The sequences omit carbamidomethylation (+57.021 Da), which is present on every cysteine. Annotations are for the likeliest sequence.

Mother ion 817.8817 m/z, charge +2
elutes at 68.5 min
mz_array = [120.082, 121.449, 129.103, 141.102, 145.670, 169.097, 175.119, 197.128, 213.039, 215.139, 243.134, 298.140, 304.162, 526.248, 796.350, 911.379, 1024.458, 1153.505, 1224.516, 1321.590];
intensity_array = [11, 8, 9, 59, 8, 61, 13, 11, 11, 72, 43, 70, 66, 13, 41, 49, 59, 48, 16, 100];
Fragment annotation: 175.119 y1 +R; 304.162 y2 +Q(deam); 796.350 y6; 911.379 y7 +D; 1024.458 y8 +L; 1153.505 y9 +E; 1321.590 y11 +PA; 243.134 b2 +EL; 215.139 a2; 141.102 int. AP-28; 169.097 int. AP; 298.140 int. PAE; 526.248 int. PAELD; 120.082 imm. F
Proposed sequence: ELAPAELDTFEDQ(deam)R (almost certain)
Modifications: deamidation on Q13
Calculated mass: 1633.7471 Da
Mass error: +1.0 ppm
Intensity explained: 92%
Protein: Large ribosomal subunit protein uL29 (rpmC, A0A4Y4B184)
Position in protein: 7-20
Observed mass: 1633.749 Da

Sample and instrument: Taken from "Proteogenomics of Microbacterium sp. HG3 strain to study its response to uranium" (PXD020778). The sample was prepared from Microbacterium sp. Experimental condition: strain: HG3. Proteolytic enzyme: trypsin. Data acquired on Q Exactive HF.